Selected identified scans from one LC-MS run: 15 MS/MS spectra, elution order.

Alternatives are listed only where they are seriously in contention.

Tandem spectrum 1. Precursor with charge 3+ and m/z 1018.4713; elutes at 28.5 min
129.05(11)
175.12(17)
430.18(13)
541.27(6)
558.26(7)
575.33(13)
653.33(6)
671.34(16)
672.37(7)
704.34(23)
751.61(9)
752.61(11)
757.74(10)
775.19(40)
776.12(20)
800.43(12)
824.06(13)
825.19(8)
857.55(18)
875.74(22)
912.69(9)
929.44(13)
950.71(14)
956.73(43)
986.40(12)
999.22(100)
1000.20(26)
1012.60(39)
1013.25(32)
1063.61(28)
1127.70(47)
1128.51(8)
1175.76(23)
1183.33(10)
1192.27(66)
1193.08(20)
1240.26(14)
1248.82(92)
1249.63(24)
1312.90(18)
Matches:
1. ADNEKLEEQPGEQAPRELAEDEPSTDR | probable
Precursor error: +2.1 ppm
Explained peaks:
y1 175.12
b4 430.18
b5-NH3 541.27
y5 575.33
b6-H2O 653.33
b6 671.34
b6 iso1 672.37
y6 704.34
y13^2 757.74
b7 800.43
y15^2 857.55
y23^3 875.74
b8 929.44
y17^2 950.71
y25^3 956.73
y18^2 999.22
parent-H2O^3 1012.60
y20^2 1127.70
b21^2 1175.76
y21^2 1192.27
b22^2 1240.26
y22^2 1248.82
y23^2 1312.90

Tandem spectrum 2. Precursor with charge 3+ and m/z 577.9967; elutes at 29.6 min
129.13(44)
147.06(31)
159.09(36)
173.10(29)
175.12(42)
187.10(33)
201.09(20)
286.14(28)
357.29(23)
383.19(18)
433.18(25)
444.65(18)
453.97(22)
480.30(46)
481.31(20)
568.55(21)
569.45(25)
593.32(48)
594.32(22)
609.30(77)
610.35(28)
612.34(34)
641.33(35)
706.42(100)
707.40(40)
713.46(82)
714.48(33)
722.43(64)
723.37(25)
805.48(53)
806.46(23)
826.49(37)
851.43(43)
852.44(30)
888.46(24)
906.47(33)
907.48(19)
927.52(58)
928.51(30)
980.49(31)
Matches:
1. TRYTALVTLTTQHVK | secure
Precursor error: +0.2 ppm
Explained peaks:
y1-H2O 129.13
y1 147.06
y6^2 357.29
y3 383.19
b8^2 453.97
b5 593.32
y5 612.34
b6 706.42
b6 iso1 707.40
y6 713.46
y6 iso1 714.48
b7 805.48
b7 iso1 806.46
y7 826.49
b8-H2O 888.46
b8 906.47
b8 iso1 907.48
y8 927.52
y8 iso1 928.51

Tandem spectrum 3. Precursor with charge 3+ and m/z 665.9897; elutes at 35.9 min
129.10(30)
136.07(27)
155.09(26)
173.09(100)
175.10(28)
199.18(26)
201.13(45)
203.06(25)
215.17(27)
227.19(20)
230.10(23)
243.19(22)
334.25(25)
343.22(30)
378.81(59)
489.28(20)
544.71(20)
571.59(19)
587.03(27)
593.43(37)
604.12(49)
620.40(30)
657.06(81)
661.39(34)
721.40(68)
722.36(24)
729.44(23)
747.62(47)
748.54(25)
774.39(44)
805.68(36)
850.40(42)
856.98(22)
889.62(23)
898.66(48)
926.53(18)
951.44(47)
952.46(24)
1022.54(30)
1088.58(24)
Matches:
1. TVPGASTTSTAATETMENVK | probable
Precursor error: +0.3 ppm
Explained peaks:
y1-H2O 129.10
a2 173.09
b2 201.13
y3-NH3 343.22
y4 489.28
y5 620.40
y6 721.40
y6 iso1 722.36
a9 774.39
y7 850.40
y18-H2O^2 889.62
y18^2 898.66
y8 951.44
y8 iso1 952.46
y9 1022.54

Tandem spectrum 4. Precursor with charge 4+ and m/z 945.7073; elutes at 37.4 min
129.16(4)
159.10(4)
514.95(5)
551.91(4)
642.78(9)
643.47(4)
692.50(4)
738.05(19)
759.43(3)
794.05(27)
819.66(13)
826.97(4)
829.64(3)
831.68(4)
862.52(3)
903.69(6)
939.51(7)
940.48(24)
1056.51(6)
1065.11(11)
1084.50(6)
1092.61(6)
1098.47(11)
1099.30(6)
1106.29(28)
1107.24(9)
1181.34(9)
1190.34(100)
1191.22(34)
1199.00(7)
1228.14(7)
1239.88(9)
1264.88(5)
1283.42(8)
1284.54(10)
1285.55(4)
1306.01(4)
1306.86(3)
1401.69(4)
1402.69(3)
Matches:
1. TKGDTPASAGDTLSVPAPAVQHEDTIKTECPNTNEGK | probable
Precursor error: +1.2 ppm
Explained peaks:
y1-H2O 129.16
b12^2 551.91
b14-H2O^2 642.78
y20^3 738.05
y7 759.43
y22^3 794.05
y23^3 826.97
b9 829.64
y8 862.52
b12-H2O 1084.50
y10 1092.61
y20^2 1106.29
y22-H2O^2 1181.34
y22^2 1190.34
y23^2 1239.88
y24^2 1283.42
b14-H2O 1284.54
b15 1401.69
b15 iso1 1402.69

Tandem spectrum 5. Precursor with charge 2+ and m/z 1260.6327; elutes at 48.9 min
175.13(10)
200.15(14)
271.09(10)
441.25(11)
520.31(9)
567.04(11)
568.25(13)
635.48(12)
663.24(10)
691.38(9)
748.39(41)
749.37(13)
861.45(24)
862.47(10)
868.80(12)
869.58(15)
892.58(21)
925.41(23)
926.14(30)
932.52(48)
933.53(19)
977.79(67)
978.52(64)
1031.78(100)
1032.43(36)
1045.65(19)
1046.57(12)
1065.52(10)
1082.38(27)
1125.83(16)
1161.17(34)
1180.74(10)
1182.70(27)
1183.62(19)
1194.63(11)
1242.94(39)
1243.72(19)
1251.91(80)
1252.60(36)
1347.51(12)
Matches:
1. AQASTPDLGHSSWHLALGGGTVTTR | secure
Precursor error: -0.3 ppm
Explained peaks:
y1 175.13
b2 200.15
b3 271.09
b5-H2O 441.25
y7 691.38
y8 748.39
y8 iso1 749.37
y9 861.45
y9 iso1 862.47
y18^2 925.41
y10 932.52
y10 iso1 933.53
b10 978.52
y20^2 1031.78
y11 1045.65
y11 iso1 1046.57
b11 1065.52
y21^2 1082.38
y22^2 1125.83
y23^2 1161.17
y12 1182.70
y12 iso1 1183.62
parent-H2O^2 1251.91
parent-NH3^2 1252.60

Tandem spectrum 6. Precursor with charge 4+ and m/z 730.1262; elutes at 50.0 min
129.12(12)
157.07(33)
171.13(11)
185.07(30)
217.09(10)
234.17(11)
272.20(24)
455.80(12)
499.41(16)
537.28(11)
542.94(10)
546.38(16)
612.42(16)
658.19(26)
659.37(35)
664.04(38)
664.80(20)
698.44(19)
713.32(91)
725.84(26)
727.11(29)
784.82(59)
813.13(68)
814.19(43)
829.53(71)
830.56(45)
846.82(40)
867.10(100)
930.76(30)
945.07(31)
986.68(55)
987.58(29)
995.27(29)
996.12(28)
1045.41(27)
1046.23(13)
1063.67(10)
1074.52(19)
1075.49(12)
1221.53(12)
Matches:
1. WISKQQNSHGGFSSTQDTVVALQALSK | probable
Precursor error: +0.9 ppm
Explained peaks:
y1-H2O 129.12
y2-NH3 217.09
y2 234.17
a2 272.20
y5 546.38
b11^2 612.42
y6 659.37
b18^3 664.04
parent-H2O^4 725.84
y8 829.53
y8 iso1 830.56
b17^2 945.07
b18-H2O^2 986.68
b18^2 995.27
b19^2 1045.41
y21^2 1074.52

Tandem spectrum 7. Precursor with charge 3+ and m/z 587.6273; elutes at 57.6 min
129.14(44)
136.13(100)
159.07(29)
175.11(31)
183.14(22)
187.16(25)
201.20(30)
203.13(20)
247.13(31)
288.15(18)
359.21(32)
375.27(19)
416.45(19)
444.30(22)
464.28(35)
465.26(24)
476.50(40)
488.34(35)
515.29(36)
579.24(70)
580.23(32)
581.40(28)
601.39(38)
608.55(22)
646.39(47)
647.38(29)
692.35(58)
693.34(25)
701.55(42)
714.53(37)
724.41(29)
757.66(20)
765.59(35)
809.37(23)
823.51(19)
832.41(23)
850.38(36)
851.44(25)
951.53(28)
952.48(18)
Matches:
1. VDSNETVSPSSLPSSVR | probable
Precursor error: +0.7 ppm
Explained peaks:
y1 175.11
a2 187.16
b12^2 or y12^2 608.55
b6 646.39
y8 or b8 832.41

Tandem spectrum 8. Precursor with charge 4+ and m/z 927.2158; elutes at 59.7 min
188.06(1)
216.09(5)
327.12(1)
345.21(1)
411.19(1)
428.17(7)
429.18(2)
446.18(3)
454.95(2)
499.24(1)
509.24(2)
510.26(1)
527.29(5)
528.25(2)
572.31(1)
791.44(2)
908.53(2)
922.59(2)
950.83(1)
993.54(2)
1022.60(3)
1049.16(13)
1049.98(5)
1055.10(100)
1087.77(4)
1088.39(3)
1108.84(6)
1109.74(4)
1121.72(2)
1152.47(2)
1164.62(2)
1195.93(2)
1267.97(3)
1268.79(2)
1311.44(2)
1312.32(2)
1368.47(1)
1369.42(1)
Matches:
1. NTETVPSQNNSGSSSPVFNFRHPLLSPGGPQSPLR | probable
Precursor error: +1.2 ppm
Explained peaks:
b2 216.09
b4-H2O 428.17
b4 446.18
b5-H2O 527.29
b5-H2O iso1 528.25
y9 908.53
y30-NH3^3 1049.16
y31^3 1087.77
y33^3 1164.62
y22^2 1195.93
y24^2 1267.97

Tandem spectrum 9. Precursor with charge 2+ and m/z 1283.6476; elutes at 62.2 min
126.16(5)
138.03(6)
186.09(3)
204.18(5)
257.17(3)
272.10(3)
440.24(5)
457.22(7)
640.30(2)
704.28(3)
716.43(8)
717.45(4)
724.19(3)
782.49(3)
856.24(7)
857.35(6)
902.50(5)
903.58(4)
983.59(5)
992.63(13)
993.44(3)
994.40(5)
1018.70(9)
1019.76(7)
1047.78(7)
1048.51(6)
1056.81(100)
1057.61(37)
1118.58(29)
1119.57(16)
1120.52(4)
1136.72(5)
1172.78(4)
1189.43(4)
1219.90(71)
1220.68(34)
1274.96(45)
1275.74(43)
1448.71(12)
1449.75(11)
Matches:
1. ILIDIREYWMDSEGEMKPGRK | probable
Precursor error: +3.4 ppm
Explained peaks:
y4-NH3 440.24
y4 457.22
y6 716.43
y6 iso1 717.45
y8 902.50
y8 iso1 903.58
y17^2 1056.81
y10 1118.58
y10 iso1 1119.57
parent-H2O^2 1274.96
b11 1448.71
b11 iso1 1449.75

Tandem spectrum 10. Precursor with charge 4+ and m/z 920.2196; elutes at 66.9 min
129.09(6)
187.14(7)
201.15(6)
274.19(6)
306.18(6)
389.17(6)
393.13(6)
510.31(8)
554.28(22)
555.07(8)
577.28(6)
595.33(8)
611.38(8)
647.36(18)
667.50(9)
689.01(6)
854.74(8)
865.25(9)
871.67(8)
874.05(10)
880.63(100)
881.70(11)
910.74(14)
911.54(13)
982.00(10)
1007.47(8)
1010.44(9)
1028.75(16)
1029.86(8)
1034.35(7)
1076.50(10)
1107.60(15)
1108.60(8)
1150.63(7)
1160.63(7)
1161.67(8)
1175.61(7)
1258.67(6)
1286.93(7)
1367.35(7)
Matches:
1. GHVVTTPPGVPGPVAALHVMGGTPDPEPGGWVTPHTR | probable
Precursor error: -2.2 ppm
Explained peaks:
y5^2 306.18
b4 393.13
y4 510.31
y10^2 554.28
b6-H2O 577.28
b6 595.33
y5 611.38
y12^2 667.50
y17^2 880.63
b22-H2O^2 1007.47
y9 1010.44
y31^3 1028.75
y10 1107.60
y10 iso1 1108.60
y27^2 1367.35

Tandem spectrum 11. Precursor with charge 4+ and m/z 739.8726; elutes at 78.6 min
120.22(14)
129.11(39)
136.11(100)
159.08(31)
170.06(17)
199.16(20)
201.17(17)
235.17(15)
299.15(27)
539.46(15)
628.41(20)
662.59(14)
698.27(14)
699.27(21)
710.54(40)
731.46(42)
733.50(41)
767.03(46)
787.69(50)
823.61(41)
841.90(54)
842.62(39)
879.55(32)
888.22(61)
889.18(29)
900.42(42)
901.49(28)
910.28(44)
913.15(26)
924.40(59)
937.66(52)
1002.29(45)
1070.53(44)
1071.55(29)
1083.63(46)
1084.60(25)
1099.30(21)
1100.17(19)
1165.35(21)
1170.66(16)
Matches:
1. WPGSSLYYEVEILSHDNKSQLYTVK | probable
Precursor error: -1.4 ppm
Explained peaks:
y1-H2O 129.11
Imm-Y 136.11
Imm-W 159.08
b6 628.41
y12^2 710.54
y13^2 767.03
y14^2 823.61
y15^2 888.22
y24^3 924.40
y16^2 937.66
y17^2 1002.29
y18^2 or b9 1083.63
y19^2 1165.35

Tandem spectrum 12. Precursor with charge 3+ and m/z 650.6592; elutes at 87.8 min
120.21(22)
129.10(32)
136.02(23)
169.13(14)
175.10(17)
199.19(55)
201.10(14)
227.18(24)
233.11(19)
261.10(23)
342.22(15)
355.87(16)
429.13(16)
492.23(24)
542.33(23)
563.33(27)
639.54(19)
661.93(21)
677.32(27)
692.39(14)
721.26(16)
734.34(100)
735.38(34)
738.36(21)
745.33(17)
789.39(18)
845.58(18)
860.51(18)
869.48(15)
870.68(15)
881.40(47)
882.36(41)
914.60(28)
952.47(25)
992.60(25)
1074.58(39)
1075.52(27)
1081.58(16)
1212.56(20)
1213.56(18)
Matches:
1. ILNSNPVMEAFGNACTLR | secure
Precursor error: +3.0 ppm
Explained peaks:
Imm-F 120.21
y1 175.10
a2 199.19
b2 227.18
y4 492.23
b5 542.33
y5 563.33
y6 677.32
y7 734.34
y7 iso1 735.38
b7 738.36
b8 869.48
y8 881.40
y9 952.47
y10 1081.58
y11 1212.56
y11 iso1 1213.56

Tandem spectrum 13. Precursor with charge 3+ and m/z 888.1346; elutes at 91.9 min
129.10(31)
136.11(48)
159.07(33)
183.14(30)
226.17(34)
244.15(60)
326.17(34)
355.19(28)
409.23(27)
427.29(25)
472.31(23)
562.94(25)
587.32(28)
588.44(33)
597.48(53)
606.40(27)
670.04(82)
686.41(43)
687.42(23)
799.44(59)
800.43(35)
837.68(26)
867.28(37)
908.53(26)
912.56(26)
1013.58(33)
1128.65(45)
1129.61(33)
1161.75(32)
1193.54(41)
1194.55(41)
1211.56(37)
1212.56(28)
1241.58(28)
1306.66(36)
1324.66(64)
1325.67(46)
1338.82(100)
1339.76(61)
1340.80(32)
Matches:
1. NGTQVHGTITDSLPLDTLLVDVEPK | secure
Precursor error: -1.6 ppm
Explained peaks:
y1-H2O 129.10
y2-H2O 226.17
y2 244.15
y3-H2O 355.19
y4 472.31
b11^2 562.94
y5 587.32
b12-H2O^2 597.48
b12^2 606.40
y12^2 670.04
y6 686.41
y6 iso1 687.42
y7 799.44
y7 iso1 800.43
b9 908.53
y8 912.56
y9 1013.58
y10 1128.65
y10 iso1 1129.61
b12 1211.56
b12 iso1 1212.56
y11 1241.58
b13-H2O 1306.66
b13 1324.66
b13 iso1 1325.67
y12 1338.82
y12 iso1 1339.76

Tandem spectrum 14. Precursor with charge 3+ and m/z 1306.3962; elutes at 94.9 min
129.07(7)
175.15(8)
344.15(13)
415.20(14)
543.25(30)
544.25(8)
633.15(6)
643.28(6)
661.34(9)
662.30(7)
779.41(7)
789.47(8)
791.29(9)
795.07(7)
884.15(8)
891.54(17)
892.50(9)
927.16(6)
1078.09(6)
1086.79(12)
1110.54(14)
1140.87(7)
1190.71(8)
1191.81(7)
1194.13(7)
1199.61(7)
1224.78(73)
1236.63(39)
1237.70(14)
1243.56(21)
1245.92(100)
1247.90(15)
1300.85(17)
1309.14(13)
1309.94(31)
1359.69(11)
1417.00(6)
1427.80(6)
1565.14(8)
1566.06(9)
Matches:
1. VFPMDAKPSLLTPPGSILISSPIKPNPLDLPQLQHR | probable
Precursor error: +0.5 ppm
Explained peaks:
y1 175.15
b3 344.15
b6-H2O 643.28
b6 661.34
b7 789.47
y7 891.54
y7 iso1 892.50
y16^2 927.16
b10 or y30^3 1086.79
y34^3 1224.78
b24-H2O^2 1236.63
b24^2 1245.92
y24^2 1309.14
y25^2 1359.69
y12 1427.80
y29^2 1565.14

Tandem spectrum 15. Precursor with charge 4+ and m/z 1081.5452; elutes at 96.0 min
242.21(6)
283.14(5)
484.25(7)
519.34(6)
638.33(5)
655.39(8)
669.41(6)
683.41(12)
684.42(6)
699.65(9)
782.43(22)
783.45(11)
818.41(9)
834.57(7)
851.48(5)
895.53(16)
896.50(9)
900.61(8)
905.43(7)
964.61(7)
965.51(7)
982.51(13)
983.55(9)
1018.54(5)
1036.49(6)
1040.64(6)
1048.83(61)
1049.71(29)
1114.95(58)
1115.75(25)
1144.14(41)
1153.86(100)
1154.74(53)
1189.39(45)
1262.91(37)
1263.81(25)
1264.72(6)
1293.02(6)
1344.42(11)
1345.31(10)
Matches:
1. LAGLEQAVLSPGQNSGNYFAPIPSEDHAENKVDILEMLQK | probable
Precursor error: -0.3 ppm
Explained peaks:
b3 242.21
b5 484.25
y4 519.34
a7 655.39
b7 683.41
b7 iso1 684.42
b8 782.43
b8 iso1 783.45
y14^2 834.57
b9 895.53
b9 iso1 896.50
b18^2 900.61
b10-H2O 964.61
b10 982.51
b10 iso1 983.55
y18^2 or b21-H2O^2 1048.83
b22^2 or y30^3 1114.95
y20^2 1153.86
y21^2 1189.39
y22^2 1262.91
y23^2 1344.42

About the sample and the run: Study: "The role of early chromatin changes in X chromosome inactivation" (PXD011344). Organism of origin: Mus musculus. The study examines the order of chromatin and transcription changes during X chromosome loss of activity, induced by doxycycline-driven Xist expression in female mouse embryonic stem cells. To find HDAC3 interaction partners, anti-FLAG immunoprecipitations from endogenously 3xFLAG-tagged HDAC3 cells were compared with untagged parental cells by label-free mass spectrometry, in five replicates each. Digestion was done with trypsin. The peptide ions were fragmented by HCD; the mass spectrometer was Orbitrap Fusion. Fragments were measured at unit resolution, so match them within 0.5 m/z.